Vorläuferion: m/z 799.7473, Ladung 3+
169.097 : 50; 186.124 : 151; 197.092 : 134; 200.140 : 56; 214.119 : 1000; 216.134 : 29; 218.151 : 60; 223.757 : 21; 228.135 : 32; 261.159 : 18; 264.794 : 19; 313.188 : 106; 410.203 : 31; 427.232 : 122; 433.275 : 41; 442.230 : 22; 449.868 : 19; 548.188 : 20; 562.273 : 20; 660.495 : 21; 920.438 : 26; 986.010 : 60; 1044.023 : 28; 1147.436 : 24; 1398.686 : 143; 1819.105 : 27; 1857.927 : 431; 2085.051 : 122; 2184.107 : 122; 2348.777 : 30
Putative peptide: VNVNIGTSTLHQDLDEEVSKAK
Confidence: 90%
Theoretical neutral mass: 2396.2183 Da | Precursor error: +0.7 ppm | Share of listed intensity explained: 88% | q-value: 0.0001 | Measured neutral mass: 2396.220 Da
Marked peaks: a2+ 186.124 | b2-NH3+ 197.092 | y2-H2O+ 200.140 | b2+ 214.119 | int. SK 216.134 | y2+ 218.151 | int. NI 228.135 | b3+ 313.188 | b4-NH3+ 410.203 | b4+ 427.232 | y4+ 433.275 | y18++ 986.010 | y12+ 1398.686 | y17+ 1857.927 | y19+ 2085.051 | y20+ 2184.107

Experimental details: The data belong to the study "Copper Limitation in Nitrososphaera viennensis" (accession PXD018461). The sample analysed here came from Nitrososphaera viennensis EN76. The study examines how the soil ammonia-oxidizing archaeon Nitrososphaera viennensis responds to copper limitation induced by the chelator TETA. Transcriptomics compared copper-limited and copper-replete cultures. Proteomics covered only two copper-limited cultures harvested on day 13, with no control proteomes. Sample details: strain: EN76; material: cells; treatment: copper limitation (TETA chelator); time: 13 days; extract: TRIzol protein extract. The peptides come from proteins digested with trypsin. Analysis was carried out on Q Exactive Plus. Peaks come from MaxQuant's processed lists, in which most multiply charged fragments are given as 1+.